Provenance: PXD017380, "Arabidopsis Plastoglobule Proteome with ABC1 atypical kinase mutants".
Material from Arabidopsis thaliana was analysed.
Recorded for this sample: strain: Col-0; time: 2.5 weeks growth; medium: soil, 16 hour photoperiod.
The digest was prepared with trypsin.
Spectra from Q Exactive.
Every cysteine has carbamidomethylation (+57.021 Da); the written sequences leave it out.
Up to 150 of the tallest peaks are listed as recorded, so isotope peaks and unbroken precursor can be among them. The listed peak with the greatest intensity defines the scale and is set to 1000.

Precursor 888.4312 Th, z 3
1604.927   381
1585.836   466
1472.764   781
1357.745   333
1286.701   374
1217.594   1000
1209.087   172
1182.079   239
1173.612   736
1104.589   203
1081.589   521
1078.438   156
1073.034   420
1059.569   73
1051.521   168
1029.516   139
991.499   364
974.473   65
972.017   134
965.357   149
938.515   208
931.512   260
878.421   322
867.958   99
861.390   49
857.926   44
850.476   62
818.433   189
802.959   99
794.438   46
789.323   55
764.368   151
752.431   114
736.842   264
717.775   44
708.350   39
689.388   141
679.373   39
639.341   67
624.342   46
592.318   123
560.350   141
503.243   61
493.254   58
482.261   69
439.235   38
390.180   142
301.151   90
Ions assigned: 560.350 is y5, 689.388 is y6 +E, 818.433 is y7 +E, 931.512 is y8 +L, 1059.569 is y9 +Q, 1173.612 is y10 +N, 1286.701 is y11 +L, 1357.745 is y12 +A, 679.373 is y12++, 1472.764 is y13 +D, 1585.836 is y14 +L, 972.017 is y17++ +EDL, 1029.516 is y18++ +D, 1073.034 is y19++ +S, 1182.079 is y20++ +W(+31.99), 1217.594 is y21++ +A, 301.151 is b3 +TQA, 965.357 is b8, 1078.438 is b9 +L, 1209.087 is y21-NH3++
Match: TQAW(+31.99)SDEDLLDALNQLEEGLKDK (highly likely)
PTMs: dioxidation on W4; Mass error: +4.0 ppm; Explained intensity: 61%; Cleavages seen: 16 of 22; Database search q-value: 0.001; Measured neutral mass: 2662.272 Da; Residues the ladder does not order: T1-Q2, E7-D8, G19-K23